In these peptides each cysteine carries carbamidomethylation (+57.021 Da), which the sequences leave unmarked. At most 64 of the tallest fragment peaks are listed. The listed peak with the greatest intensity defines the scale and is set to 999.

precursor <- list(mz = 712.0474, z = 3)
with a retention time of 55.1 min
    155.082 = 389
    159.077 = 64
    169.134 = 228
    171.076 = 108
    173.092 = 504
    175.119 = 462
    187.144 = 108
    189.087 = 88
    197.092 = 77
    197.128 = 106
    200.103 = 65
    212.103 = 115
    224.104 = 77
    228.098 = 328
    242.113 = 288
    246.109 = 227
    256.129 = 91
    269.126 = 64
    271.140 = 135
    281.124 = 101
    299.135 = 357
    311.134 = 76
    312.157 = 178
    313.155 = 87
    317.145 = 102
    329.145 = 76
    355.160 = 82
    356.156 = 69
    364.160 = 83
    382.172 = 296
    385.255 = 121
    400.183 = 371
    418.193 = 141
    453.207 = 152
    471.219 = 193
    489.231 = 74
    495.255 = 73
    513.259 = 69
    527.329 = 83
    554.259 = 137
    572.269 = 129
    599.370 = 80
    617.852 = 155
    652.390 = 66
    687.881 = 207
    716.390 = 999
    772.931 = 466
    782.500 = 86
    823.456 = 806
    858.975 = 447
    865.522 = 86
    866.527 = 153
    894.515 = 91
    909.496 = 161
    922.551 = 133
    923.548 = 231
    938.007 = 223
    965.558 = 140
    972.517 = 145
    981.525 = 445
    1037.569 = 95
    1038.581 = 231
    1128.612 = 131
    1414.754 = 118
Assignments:
| m/z | ion |
|---|---|
| 175.119 | y1 |
| 385.255 | y3 |
| 782.500 | y6 |
| 687.881 | y12^2 |
| 716.390 | y13^2 |
| 772.931 | y14^2 |
| 823.456 | y15^2 |
| 858.975 | y16^2 |
| 909.496 | y17^2 |
| 938.007 | y18^2 |
| 981.525 | y19^2 |
| 173.092 | b2 |
| 317.145 | b4 |
| 418.193 | b5 |
| 489.231 | b6 |
| 652.390 | y5-17 |
| 894.515 | y7-17 |
| 965.558 | y8-17 |
| 1128.612 | y9-17 |
| 1414.754 | y13-17 |
| 972.517 | y19-18^2 |
| 155.082 | b2-18 |
| 242.113 | b3-18 |
| 299.135 | b4-18 |
| 400.183 | b5-18 |
| 471.219 | b6-18 |
| 572.269 | b7-18 |
| 159.077 | internal GT |
| 171.076 | internal TS-18 |
| 189.087 | internal TS |
| 228.098 | internal TSG-18 |
| 246.109 | internal TSG |
Candidates:
1. ATSGTATIGGTAYAELRQPLR - 55%
2. ATSGTATIGGATYAELRQPLR - 40%
The fragments do not clearly separate these candidates.

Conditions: Sampled organism(s): Microbacterium sp. Sample details: strain: HG3. Proteins were proteolysed with trypsin. Tandem mass spectra were obtained on Q Exactive HF.